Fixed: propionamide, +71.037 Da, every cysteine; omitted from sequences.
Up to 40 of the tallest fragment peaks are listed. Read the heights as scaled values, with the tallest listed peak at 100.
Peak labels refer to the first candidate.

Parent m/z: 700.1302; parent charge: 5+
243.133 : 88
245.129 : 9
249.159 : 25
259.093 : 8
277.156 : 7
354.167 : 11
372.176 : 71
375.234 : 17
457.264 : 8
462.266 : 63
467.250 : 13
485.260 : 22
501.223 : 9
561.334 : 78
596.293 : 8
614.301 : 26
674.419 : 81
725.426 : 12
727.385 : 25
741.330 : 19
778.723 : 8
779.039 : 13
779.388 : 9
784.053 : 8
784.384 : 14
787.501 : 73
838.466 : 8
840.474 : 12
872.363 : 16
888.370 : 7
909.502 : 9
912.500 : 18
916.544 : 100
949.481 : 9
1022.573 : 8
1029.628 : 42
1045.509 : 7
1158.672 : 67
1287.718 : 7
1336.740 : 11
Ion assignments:
* 1045.509 = y17++
* 778.723 = y19+++ +PF
* 741.330 = b6
* 888.370 = b7 +M(+15.99)
Suggested sequence: HLNFNDM(+15.99)FQPFFDMIHQAQQAMNLHLHR
Confidence: unlikely, 30%
Not ruled out: HLNFNDMFQPFFDMIHQAQQAM(+15.99)NLHLHR (unlikely, 15%); HLNFNDMFQPFFDM(+15.99)IHQAQQAMNLHLHR (unlikely, 10%)
Further peaks fit a co-eluting peptide: LEELELLVSSLR (2+, m/z 700.90): b2 243.133, b3 372.176, y3 375.234, y4 462.266, b4 485.260, y5 561.334, b5 614.301, y6 674.419, b6 727.385, y7 787.501, b7 840.474, y8 916.544, y9 1029.628, y10 1158.672, y11 1287.718

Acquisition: The enzyme used for digestion was trypsin. Which instrument and fragmentation? Orbitrap Exploris 240 and HCD.